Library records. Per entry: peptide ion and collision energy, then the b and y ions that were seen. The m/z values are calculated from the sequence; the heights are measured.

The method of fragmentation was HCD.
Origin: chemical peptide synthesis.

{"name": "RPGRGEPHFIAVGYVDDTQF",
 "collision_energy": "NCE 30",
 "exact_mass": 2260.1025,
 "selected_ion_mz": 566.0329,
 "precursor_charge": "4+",
 "mass_to_charge": [166.086, 294.145, 296.491, 327.178, 345.514, 383.209, 395.193, 406.888, 439.911, 444.233, 458.918, 513.272, 517.768, 546.295, 574.310, 584.637, 609.828, 622.980, 653.348, 656.662, 659.362, 687.873, 769.405, 818.939, 876.452, 933.966, 975.971, 984.490],
 "y": [49, 8, 3, 5, 12, 14, 2, 31, 4, 24, 36, 11, 21, 2, 17, 12, 38, 11, 4, 6, 30, 100, 79, 17, 10, 14, 3, 1],
 "annotation": ["y1", "y2", "b8^3", "b6^2", "b9^3", "b10^3", "y3", "b11^3", "b12^3", "b8^2", "b13^3", "b14^3", "b9^2", "b15^3", "b10^2", "b16^3", "b11^2", "b17^3", "b6", "b18^3", "b12^2", "b13^2", "b14^2", "b15^2", "b16^2", "b17^2", "y17^2", "b18^2"]}

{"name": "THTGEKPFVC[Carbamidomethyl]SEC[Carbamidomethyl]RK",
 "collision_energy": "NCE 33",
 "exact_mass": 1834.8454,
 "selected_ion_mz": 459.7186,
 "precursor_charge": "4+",
 "mass_to_charge": [147.113, 232.126, 239.114, 296.647, 303.214, 340.162, 376.190, 394.851, 397.183, 420.179, 437.550, 449.725, 463.245, 469.713, 499.259, 499.571, 526.226, 533.254, 543.247, 578.940, 579.274, 591.773, 592.287, 654.321, 655.821, 679.319, 720.342, 748.853, 799.377, 839.350, 938.418, 1085.487, 1182.539],
 "y": [3, 11, 93, 1, 3, 18, 4, 50, 8, 31, 2, 8, 30, 29, 6, 6, 19, 23, 52, 3, 5, 100, 69, 5, 7, 38, 2, 5, 1, 50, 22, 7, 5],
 "annotation": ["y1", "y3^2", "b2", "y4^2", "y2", "b3", "b7^2", "y9^3", "b4", "y6^2", "y10^3", "b8^2", "y3", "y7^2", "b9^2", "y12^3", "b5", "y13^3", "y8^2", "y14^3", "b10^2", "y9^2", "y4", "b6", "y10^2", "y5", "y11^2", "y12^2", "y13^2", "y6", "y7", "y8", "y9"]}

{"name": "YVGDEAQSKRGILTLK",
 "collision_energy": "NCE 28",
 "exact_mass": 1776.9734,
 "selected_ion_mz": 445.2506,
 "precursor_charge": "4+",
 "mass_to_charge": [147.113, 260.197, 263.139, 361.245, 400.771, 405.591, 448.605, 464.819, 474.329, 486.947, 505.954, 508.335, 538.977, 572.364, 607.883, 672.404, 729.917, 758.428],
 "y": [12, 3, 10, 1, 2, 5, 10, 1, 1, 13, 100, 11, 17, 14, 29, 25, 7, 25],
 "annotation": ["y1", "y2", "b2", "y3", "y7^2", "y11^3", "y12^3", "y8^2", "y4", "y13^3", "y14^3", "y9^2", "y15^3", "y10^2", "y11^2", "y12^2", "y13^2", "y14^2"]}

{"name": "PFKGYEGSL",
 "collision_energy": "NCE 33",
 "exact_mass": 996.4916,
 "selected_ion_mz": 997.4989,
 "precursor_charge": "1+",
 "mass_to_charge": [245.128, 373.223, 405.198, 430.245, 568.261, 593.308, 625.283, 722.351, 753.378, 779.372, 866.404, 900.446],
 "y": [86, 67, 6, 61, 8, 47, 14, 67, 100, 16, 28, 27],
 "annotation": ["b2", "b3", "y4", "b4", "y5", "b5", "y6", "b6", "y7", "b7", "b8", "y8"]}

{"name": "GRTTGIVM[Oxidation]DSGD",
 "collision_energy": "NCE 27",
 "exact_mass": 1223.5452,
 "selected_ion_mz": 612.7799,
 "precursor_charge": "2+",
 "mass_to_charge": [134.045, 191.066, 214.130, 278.098, 315.178, 343.203, 393.125, 416.225, 416.721, 473.247, 474.234, 517.750, 540.161, 546.261, 586.331, 639.229, 685.399, 752.313, 809.335, 832.435, 947.461, 1011.430, 1034.494, 1091.515],
 "y": [10, 32, 4, 19, 3, 5, 19, 10, 19, 7, 19, 34, 35, 13, 82, 27, 100, 1, 2, 50, 26, 1, 18, 2],
 "annotation": ["y1", "y2", "b2", "y3", "b3", "b7^2", "y4", "b4", "b8^2", "b5", "b9^2", "b10^2", "y5", "b11^2", "b6", "y6", "b7", "y7", "y8", "b8", "b9", "y10", "b10", "b11"]}